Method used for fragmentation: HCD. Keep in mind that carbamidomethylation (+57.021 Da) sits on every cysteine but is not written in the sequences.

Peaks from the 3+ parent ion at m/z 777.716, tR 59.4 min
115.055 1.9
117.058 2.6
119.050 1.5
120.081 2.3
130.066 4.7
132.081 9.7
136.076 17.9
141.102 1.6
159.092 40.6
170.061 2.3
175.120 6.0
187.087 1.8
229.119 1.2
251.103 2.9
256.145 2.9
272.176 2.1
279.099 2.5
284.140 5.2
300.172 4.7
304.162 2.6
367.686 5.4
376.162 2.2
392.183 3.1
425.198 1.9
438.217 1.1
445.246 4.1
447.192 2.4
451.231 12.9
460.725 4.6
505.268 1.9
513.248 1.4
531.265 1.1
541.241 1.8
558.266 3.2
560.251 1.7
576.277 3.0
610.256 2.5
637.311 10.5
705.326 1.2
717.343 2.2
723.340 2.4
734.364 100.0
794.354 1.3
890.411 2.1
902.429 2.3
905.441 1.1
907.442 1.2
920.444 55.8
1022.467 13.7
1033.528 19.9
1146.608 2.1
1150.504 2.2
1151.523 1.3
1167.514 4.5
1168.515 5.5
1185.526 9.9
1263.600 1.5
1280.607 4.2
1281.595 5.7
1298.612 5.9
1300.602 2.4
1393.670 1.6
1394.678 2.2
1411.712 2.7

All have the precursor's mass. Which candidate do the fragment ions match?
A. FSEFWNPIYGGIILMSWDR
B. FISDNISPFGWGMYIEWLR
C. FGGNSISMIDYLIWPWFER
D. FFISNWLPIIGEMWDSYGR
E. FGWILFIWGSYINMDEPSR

Best fit: C
Matched b and y ions stand at 1 for A, 1 for B, 17 for C, 1 for D and 1 for E.

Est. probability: 0.99
Identified fragments:
* 120.081 = imm F
* 136.076 = imm Y
* 159.092 = imm W
* 175.120 = y1
* 187.087 = b2-H2O
* 229.119 = internal ID
* 251.103 = internal DY-CO
* 256.145 = internal WP-CO
* 272.176 = internal IW-CO
* 279.099 = internal DY
* 284.140 = internal WP
* 300.172 = internal IW
* 304.162 = y2
* 367.686 = y5 2+
* 376.162 = b4
* 392.183 = internal IDY
* 445.246 = internal ISMI
* 447.192 = internal SMID
* 451.231 = y3
* 460.725 = y6 2+
* 505.268 = internal IDYL
* 558.266 = b6-H2O
* 560.251 = internal PWFE
* 576.277 = b6
* 637.311 = y4
* 717.343 = y5-NH3
* 734.364 = y5
* 794.354 = b8
* 890.411 = b9-NH3
* 902.429 = y6-H2O
* 907.442 = b9
* 920.444 = y6
* 1022.467 = b10
* 1033.528 = y7
* 1146.608 = y8
* 1167.514 = b11-H2O
* 1168.515 = b11-H2O iso1
* 1185.526 = b11
* 1280.607 = b12-H2O
* 1281.595 = b12-NH3
* 1298.612 = b12
* 1394.678 = b13-NH3